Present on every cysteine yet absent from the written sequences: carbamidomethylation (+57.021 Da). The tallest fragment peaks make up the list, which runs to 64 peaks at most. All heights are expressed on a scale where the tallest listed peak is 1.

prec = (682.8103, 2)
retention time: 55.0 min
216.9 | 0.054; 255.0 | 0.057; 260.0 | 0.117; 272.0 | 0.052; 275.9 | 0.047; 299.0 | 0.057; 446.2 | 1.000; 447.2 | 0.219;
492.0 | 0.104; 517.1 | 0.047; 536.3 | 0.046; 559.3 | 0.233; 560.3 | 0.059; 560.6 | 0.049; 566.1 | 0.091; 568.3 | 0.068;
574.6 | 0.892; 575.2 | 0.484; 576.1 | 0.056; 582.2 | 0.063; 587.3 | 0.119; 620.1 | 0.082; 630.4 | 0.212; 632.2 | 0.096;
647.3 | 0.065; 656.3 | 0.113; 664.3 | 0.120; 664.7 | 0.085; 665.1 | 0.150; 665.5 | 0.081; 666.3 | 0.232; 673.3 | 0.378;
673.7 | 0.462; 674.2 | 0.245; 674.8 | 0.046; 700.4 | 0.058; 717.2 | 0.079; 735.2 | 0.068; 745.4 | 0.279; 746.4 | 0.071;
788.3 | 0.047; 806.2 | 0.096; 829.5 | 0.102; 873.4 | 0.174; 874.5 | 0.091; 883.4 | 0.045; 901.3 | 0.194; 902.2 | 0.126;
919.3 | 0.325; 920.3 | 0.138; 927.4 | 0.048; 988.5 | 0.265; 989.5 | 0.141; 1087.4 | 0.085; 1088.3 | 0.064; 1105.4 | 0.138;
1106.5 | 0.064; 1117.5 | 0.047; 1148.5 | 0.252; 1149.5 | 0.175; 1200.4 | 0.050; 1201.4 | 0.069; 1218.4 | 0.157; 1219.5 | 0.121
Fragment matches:
- y3, 446.2
- y9 2+, 574.6
- p-H2O 2+, 673.7
- b8, 919.3
- y6, 745.4
- y8, 988.5
- y9, 1148.5
- y4, 559.3
- y3 M+1, 447.2
- y5, 630.4
- b8-H2O, 901.3
- y9 M+1, 1149.5
- y7, 873.4
- b10, 1218.4
- y8 M+1, 989.5
- b9, 1105.4
- b8 M+1, 920.3
- b10 M+1, 1219.5
- y2, 260.0
- b4, 492.0
- y10 2+, 632.2
- b7, 806.2
- y7 M+1, 874.5
- b9-H2O, 1087.4
- b5, 620.1
- b6-H2O, 717.2
- y6 M+1, 746.4
- b10-NH3, 1201.4
- b6, 735.2
- b9 M+1, 1106.5
- y4 M+1, 560.3
- b2, 216.9
- b10-H2O, 1200.4
- b7-H2O, 788.3
Top candidate: TDCDQDAIWLK
Match confidence: confident
Next best: none close
Modified residues: only the fixed ones | Chemical formula: C58H89N15O21S | Theoretical neutral mass: 1363.6078 Da | Error: -1.3 ppm | Explained intensity: 67%

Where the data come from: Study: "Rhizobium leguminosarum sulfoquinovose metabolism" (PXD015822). The sample was prepared from Rhizobium cf. leguminosarum. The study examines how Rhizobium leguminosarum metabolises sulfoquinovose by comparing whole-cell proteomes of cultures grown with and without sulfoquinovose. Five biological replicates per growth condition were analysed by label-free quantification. The proteins underwent trypsin digestion. MS instrument: LTQ Orbitrap Elite | fragmentation: CID. Low-resolution MS/MS; allow 0.5 m/z on fragment masses.